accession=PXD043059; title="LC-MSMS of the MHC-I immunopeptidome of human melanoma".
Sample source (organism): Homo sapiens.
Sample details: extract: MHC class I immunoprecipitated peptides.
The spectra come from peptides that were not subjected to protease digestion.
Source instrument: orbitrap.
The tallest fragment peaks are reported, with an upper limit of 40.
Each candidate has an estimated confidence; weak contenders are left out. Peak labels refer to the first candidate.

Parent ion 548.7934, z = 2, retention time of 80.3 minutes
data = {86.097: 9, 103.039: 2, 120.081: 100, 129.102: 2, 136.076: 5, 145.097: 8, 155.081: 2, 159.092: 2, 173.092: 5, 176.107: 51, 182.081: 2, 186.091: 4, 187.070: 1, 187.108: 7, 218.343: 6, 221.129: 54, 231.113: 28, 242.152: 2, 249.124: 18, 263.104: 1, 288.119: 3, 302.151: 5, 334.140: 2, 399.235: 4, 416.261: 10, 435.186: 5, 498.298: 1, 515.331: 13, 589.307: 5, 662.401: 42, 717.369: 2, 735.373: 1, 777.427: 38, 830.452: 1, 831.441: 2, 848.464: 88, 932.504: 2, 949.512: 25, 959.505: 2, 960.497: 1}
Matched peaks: y3 416.261, y4 515.331, y5 662.401, y6 777.427, y7 848.464, y8 949.512, b2 249.124, b4 435.186, y2-H2O 242.152, y3-NH3 399.235, y7-H2O 830.452, y7-NH3 831.441, b2-H2O 231.113, b3-H2O 302.151, a2 221.129, int TA-CO 145.097, int TA-H2O 155.081, int TA 173.092, int AD 187.070, int DF 263.104, int TAD 288.119, int ADF 334.140, imm. L/I 86.097, imm. F 120.081
Hits:
- FTADFVRQL 0.99
Chemical formula: C51H77N13O14; Monoisotopic mass: 1095.5713 Da; Error: +0.9 ppm; Cleavages seen: 6 of 8; Protein: Serine/threonine-protein kinase SMG1 (SMG1, Q96Q15); Residues: 3085-3093; Precursor neutral mass: 1095.572 Da; Stretches of unproven order: R7-L9